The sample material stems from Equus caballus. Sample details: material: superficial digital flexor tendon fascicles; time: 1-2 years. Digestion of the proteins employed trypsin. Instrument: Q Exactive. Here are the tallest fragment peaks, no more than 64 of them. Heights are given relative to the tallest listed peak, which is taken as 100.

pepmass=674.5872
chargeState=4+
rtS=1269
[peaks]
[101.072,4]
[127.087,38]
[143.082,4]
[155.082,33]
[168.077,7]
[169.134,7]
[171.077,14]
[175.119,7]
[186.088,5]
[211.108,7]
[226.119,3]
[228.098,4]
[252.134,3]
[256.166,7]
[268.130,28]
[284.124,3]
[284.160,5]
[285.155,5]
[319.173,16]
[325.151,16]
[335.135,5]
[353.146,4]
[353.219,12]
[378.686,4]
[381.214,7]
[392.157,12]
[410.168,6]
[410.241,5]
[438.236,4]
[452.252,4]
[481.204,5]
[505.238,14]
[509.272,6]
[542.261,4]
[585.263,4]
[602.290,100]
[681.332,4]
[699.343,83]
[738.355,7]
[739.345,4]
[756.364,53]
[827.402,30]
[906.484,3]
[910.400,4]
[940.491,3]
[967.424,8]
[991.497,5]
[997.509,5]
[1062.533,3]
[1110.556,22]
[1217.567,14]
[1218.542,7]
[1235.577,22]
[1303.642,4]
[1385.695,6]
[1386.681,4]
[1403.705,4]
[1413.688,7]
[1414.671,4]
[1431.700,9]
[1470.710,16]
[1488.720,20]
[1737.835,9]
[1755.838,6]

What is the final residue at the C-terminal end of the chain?
Arginine, i.e. R.

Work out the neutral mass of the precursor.
Neutral mass: 2694.320 Da; formula: (m/z − 1.00728) × 4.

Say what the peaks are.
  175.119 y1
  319.173 y3
  505.238 y5
  602.290 y6
  699.343 y7
  756.364 y8
  378.686 y8++
  827.402 y9
  940.491 y10
  997.509 y11
  1110.556 y12
  186.088 b2
  585.263 b7
  1235.577 b14
  1431.700 b16
  1488.720 b17
  1755.838 b20
  681.332 y7-H2O
  738.355 y8-H2O
  739.345 y8-NH3
  168.077 b2-H2O
  353.146 b4-NH3
  410.168 b5-NH3
  481.204 b6-NH3
  910.400 b10-NH3
  967.424 b11-NH3
  1217.567 b14-H2O
  1218.542 b14-NH3
  1413.688 b16-H2O
  1414.671 b16-NH3
  1470.710 b17-H2O
  1737.835 b20-H2O
  101.072 a1
  1403.705 a16
  127.087 int GP-CO
  143.082 int P[Oxidation]G-CO
  155.082 int GP
  171.077 int P[Oxidation]G
  211.108 int PP[Oxidation]
  226.119 int AGP
  252.134 int GPP
  268.130 int GPP[Oxidation]
  284.124 int PGE
  284.160 int P[Oxidation]GL
  325.151 int GPP[Oxidation]G
  381.214 int PP[Oxidation]GL
  452.252 int PP[Oxidation]GLA
  509.272 int PP[Oxidation]GLAG

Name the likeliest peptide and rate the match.
QGPSGASGERGPPGPVGPP[Oxidation]GLAGPPGESGR, highly likely

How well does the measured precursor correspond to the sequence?
Theoretical m/z = 674.5850, thus error = +3.2 ppm.

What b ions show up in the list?
b2, b7, b14, b16, b17 and b20.

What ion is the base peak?
The peak at m/z 602.290 is y6: the last 6 residues (PGESGR), charge 1+.